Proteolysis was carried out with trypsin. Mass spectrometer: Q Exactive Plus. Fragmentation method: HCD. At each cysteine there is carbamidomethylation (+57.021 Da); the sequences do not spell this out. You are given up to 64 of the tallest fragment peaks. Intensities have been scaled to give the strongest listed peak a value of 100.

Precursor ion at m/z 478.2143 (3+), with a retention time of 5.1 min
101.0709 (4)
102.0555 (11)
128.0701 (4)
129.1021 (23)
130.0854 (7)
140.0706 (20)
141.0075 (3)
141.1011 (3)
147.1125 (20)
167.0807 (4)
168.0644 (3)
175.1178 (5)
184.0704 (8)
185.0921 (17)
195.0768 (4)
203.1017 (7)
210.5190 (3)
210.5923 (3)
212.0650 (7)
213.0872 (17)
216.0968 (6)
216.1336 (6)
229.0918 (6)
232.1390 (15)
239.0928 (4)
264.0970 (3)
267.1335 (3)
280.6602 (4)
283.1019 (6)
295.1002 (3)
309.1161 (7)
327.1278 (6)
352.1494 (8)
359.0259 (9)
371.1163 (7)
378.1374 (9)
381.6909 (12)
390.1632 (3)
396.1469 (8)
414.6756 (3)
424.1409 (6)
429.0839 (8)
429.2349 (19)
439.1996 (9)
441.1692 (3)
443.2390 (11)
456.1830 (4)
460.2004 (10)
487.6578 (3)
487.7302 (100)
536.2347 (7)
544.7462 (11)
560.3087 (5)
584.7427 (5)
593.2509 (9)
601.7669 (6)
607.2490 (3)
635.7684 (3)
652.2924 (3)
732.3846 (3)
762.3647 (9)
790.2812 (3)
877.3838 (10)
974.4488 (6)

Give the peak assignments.
101.07,imm(Q)
102.06,a1
129.10,y1-H2O
130.09,y1-NH3
147.11,y1
203.10,a2
213.09,b2-H2O
216.10,int. TN
229.09,int. NN
280.66,y4 2+
327.13,b3-H2O
381.69,y6 2+
439.20,y7 2+
441.17,b4-H2O
487.73,y8 2+
536.23,y9-NH3 2+
544.75,y9 2+
560.31,y4
593.25,y10-NH3 2+
601.77,y10 2+
652.29,y11 2+
762.36,y6
877.38,y7
974.45,y8

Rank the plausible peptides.
ETNNPDSDRQEK
Assignment confidence: 99%

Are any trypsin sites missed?
1 skipped, after R9.

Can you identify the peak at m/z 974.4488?
m/z 974.4488 is y8: the last 8 residues (PDSDRQEK), charge 1+.

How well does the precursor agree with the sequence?
The expected m/z is 478.2148, making the error -1.1 ppm.